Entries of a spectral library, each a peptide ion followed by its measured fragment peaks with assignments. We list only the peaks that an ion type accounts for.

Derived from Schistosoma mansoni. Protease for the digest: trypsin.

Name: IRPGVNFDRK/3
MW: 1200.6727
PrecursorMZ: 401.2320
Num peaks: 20
84.081 30 Imm-K-NH3
86.097 100 Imm-L/I
87.056 24 Imm-N
88.040 8 Imm-D
120.081 31 Imm-F
129.102 41 y1-H2O
130.086 10 y1-NH3
147.113 11 y1
175.119 24 b3-H2O(2+)
253.166 29 b2-NH3
270.193 13 b2
303.213 12 y2
418.240 14 y3
424.267 51 b4
495.340 27 a5
523.335 19 b5
565.309 30 y4
637.379 11 b6
662.325 15 y5-NH3
679.352 21 y5
Confidence in the match: 99%

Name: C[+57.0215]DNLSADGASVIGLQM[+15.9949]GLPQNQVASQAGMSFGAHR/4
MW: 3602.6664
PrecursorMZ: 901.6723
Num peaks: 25
276.062 11 b2
299.171 6 internal GLQ
312.178 7 y2
340.161 11 internal PQN
390.108 25 b3
440.236 10 y4
468.221 14 internal PQNQ
475.198 7 a4
503.193 17 b4
567.288 11 internal PQNQV
587.307 7 y5
674.335 21 y6
862.398 43 y8
893.422 7 y17(2+)
904.349 7 b9
933.436 55 y9
973.368 43 b10-H2O
991.364 7 b10
1061.489 9 y10
1148.525 71 y11
1219.560 54 y12
1318.627 18 y13
1446.676 13 y14
1560.721 24 y15
1785.839 100 y17
Confidence in the match: 99%